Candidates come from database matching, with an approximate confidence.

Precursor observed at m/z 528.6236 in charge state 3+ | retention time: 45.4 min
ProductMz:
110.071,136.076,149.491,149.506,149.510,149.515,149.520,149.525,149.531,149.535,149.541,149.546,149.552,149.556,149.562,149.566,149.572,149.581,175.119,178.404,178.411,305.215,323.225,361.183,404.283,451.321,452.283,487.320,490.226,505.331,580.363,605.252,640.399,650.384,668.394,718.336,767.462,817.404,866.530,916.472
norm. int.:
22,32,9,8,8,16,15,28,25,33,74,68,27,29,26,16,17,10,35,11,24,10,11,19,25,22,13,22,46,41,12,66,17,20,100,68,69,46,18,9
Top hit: (tmtpro)-VTYVVLDEADR (99%)
Modifications: a TMTpro tag on the N-terminus | Theoretical neutral mass: 1582.8527 Da | Precursor mass error: -2.4 ppm | Intensity explained: 55% | Bond coverage: 9 of 10 | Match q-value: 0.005 | Taxon: Homo sapiens
Explained peaks:
y1 175.119
y3 361.183
y4 490.226
y5 605.252
y6 718.336
y7 817.404
y8 916.472
b1 404.283
b2 505.331
b3 668.394
b4 767.462
b5 866.530
b2-H2O 487.320
b3-H2O 650.384
a3 640.399
imm. Y 136.076
whole tag 305.215

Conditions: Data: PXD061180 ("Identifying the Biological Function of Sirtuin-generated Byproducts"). The sample was obtained from Homo sapiens. The sample: strain: HCT116; material: cell lysate; extract: soluble fraction after 48-58 °C heat gradient; multiplexed treatments: water control, O-acetyl-ADP-ribose, ADP-ribose, nicotinamide, NAD, AMP (1 mM each). Digest: trypsin. Which instrument and fragmentation? Orbitrap Fusion Lumos and HCD.